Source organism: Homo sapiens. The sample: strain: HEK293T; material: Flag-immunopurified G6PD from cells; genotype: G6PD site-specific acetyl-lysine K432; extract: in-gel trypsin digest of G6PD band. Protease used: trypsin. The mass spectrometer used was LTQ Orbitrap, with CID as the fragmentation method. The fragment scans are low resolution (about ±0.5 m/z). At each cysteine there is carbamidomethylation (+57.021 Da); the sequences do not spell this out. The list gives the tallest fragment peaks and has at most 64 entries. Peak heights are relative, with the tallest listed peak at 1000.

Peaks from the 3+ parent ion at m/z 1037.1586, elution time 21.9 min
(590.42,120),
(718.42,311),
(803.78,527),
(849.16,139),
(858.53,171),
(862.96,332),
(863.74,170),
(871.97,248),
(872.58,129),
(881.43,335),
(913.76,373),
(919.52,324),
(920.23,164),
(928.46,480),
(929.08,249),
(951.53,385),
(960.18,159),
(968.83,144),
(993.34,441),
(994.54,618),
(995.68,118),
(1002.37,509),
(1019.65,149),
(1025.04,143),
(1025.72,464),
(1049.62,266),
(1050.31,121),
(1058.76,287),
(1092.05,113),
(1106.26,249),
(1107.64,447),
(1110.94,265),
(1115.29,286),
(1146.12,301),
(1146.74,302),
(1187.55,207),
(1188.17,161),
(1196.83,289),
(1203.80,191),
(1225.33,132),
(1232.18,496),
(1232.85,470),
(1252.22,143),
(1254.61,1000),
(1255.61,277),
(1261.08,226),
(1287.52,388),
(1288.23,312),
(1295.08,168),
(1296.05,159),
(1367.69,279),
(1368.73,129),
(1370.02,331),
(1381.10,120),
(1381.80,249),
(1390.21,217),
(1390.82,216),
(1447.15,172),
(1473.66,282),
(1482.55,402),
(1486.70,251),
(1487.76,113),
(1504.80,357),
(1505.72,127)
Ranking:
  EELFQGDAFHQSDTHIFIIM[Dioxidation]GASGDLAK | 90%
PTMs: dioxidation on M20
Monoisotopic mass: 3108.4499 Da
Precursor error: +1.3 ppm
Explained intensity: 65%
From protein: Glucose-6-phosphate 1-dehydrogenase (G6PD, P11413)
Protein positions: 18-45
Measured neutral mass: 3108.454 Da
Order not fixed by the main ion series: F4-Q5, A8-H10, Q11-T14, S23-D25, L26-A27
Peak identities: 1254.61 is y12+; 994.54 is y10+; 803.78 is y15++ or b14++; 1002.37 is b17++; 1232.18 is y23++; 928.46 is b16++; 1107.64 is y11+; 1482.55 is b27++; 951.53 is y26+++; 913.76 is y25+++; 1504.80 is y14+; 881.43 is y9+; 862.96 is b15-H2O++; 1370.02 is y25++; 919.52 is b16-H2O++; 718.42 is y8+; 1146.12 is y21++; 1196.83 is b20++; 1058.76 is b18++; 1115.29 is b19++; 1367.69 is y13+; 1255.61 is y12+ 13C; 1049.62 is b18-H2O++; 1486.70 is b13-H2O+; 1106.26 is b19-H2O++; 871.97 is b15++; 1390.21 is b25++; 1187.55 is b20-H2O++; 1203.80 is y22++; 968.83 is y18++; 1225.33 is b21++; 1368.73 is y13+ 13C; 1505.72 is y14+ 13C; 590.42 is y6+; 995.68 is y10+ 13C; 1487.76 is b13-H2O+ 13C